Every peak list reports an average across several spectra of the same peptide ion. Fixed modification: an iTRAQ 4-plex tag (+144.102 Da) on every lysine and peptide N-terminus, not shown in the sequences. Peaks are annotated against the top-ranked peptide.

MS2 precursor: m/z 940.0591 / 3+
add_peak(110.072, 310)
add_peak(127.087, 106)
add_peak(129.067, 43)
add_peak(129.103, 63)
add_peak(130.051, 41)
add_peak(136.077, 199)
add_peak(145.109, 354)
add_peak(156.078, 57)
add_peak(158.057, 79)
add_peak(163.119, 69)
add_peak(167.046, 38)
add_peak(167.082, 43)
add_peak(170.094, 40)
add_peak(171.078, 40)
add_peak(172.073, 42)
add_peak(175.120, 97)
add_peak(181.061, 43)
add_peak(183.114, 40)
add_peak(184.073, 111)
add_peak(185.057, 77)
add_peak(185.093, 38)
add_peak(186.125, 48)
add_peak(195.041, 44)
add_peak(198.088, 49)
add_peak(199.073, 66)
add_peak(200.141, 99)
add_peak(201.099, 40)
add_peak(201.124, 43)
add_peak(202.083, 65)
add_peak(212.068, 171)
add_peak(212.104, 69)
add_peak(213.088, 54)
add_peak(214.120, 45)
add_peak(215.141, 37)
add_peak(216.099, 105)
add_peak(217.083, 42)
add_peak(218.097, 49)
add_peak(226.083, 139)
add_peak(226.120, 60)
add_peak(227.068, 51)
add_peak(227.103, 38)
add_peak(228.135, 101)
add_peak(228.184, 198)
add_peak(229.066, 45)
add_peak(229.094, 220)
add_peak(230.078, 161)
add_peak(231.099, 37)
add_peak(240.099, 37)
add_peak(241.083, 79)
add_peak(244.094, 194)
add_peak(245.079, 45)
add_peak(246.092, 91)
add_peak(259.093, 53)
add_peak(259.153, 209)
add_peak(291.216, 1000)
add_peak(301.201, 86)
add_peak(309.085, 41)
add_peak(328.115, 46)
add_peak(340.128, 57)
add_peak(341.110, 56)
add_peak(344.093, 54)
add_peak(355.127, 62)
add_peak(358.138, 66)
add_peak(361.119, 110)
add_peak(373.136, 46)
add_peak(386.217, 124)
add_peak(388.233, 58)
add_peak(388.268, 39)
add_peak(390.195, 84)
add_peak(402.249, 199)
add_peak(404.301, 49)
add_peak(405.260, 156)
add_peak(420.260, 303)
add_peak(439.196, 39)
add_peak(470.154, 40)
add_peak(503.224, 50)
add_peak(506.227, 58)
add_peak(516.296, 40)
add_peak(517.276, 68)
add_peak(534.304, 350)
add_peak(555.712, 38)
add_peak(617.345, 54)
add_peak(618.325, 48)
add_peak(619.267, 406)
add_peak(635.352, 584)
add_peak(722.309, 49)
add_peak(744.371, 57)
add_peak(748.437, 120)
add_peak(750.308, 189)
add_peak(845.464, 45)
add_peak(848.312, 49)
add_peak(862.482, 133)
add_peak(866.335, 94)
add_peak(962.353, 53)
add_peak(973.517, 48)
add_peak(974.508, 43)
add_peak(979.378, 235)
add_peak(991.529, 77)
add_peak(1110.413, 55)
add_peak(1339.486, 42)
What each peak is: 291.216 [y1 +K], 420.260 [y2 +E], 534.304 [y3 +N], 635.352 [y4 +T], 748.437 [y5 +I], 862.482 [y6 +N], 991.529 [y7 +E], 259.153 [b1 +N], 390.195 [b2 +M], 619.267 [b4 +DN], 750.308 [b5 +M], 979.378 [b7 +DN], 1110.413 [b8 +M], 1339.486 [b10 +DN], 402.249 [y2-H2O], 516.296 [y3-H2O], 517.276 [y3-NH3], 617.345 [y4-H2O], 618.325 [y4-NH3], 973.517 [y7-H2O], 848.312 [b6-NH3], 962.353 [b7-NH3], 722.309 [a5], 198.088 [internal TN-H2O], 200.141 [internal NI-CO], 201.099 [internal NN-CO], 202.083 [internal DN-CO], 215.141 [internal IT], 216.099 [internal TN], 218.097 [internal NM-CO], 226.083 [internal NE-H2O], 228.135 [internal NI], 229.094 [internal NN], 230.078 [internal DN], 231.099 [internal EE-CO], 241.083 [internal EE-H2O], 244.094 [internal NE], 246.092 [internal NM], 259.093 [internal EE], 340.128 [internal NNE-H2O], 355.127 [internal NEE-H2O], 358.138 [internal NNE], 361.119 [internal MDN], 373.136 [internal NEE], 145.109 [cleaved tag], 974.508 [y7-H2O isotope]
First choice: NMDNMDNMDNMNNEENITNEK [0.99]
Chemical formula: C103[13C]6H176N32[15N]2O45S4
Monoisotopic mass: 2817.1554 Da
Explained intensity: 64%

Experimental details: The sample under study is from Plasmodium falciparum. Frag. method: HCD.